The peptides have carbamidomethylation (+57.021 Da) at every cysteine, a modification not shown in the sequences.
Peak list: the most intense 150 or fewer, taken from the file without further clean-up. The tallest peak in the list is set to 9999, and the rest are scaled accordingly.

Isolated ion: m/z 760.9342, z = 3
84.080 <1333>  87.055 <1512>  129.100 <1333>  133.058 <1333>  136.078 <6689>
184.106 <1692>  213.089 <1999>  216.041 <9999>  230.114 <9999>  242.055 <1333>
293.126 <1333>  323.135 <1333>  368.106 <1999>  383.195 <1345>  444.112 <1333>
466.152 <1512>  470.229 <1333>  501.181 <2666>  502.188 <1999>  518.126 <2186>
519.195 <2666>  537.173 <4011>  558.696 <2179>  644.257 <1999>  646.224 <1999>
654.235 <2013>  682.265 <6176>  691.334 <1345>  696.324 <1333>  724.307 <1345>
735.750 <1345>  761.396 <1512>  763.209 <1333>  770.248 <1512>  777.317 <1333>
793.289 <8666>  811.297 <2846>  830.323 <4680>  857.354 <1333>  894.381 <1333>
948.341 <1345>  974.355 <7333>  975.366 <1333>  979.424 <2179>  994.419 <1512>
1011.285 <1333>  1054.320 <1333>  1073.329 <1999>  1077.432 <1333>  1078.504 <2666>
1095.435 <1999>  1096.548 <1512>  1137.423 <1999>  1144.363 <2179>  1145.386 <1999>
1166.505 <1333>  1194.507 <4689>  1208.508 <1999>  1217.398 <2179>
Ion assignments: imm K-NH3 = 84.08 | imm N = 87.06 | imm Y = 136.08 | imm Y(ph) = 216.04 | y3-H2O = 501.18 | y3 = 519.20 | b8^2+ = 537.17 | b5 = 644.26 | b10^2+ = 654.24 | y4 = 682.27 | b11^2+ = 735.75 | y5-H2O = 793.29 | y5 = 811.30 | b7 = 830.32 | y6 = 974.36 | y6 isotope = 975.37 | b8 = 1073.33 | y7 = 1137.42 | b9 = 1144.36
Candidate sequences:
1. ASNKY[Phospho]GEY[Phospho]AYYEYEY[Phospho]K, more likely than not, 65%
2. another sequence or form, less likely, 35%
Precursor neutral mass: 2279.781 Da

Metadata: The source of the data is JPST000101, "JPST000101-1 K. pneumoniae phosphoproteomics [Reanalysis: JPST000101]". The sample material stems from Klebsiella pneumoniae. Recorded for this sample: extract: phosphopeptide enrichment. Proteins were subjected to digestion with trypsin. Data were collected on TripleTOF 5600.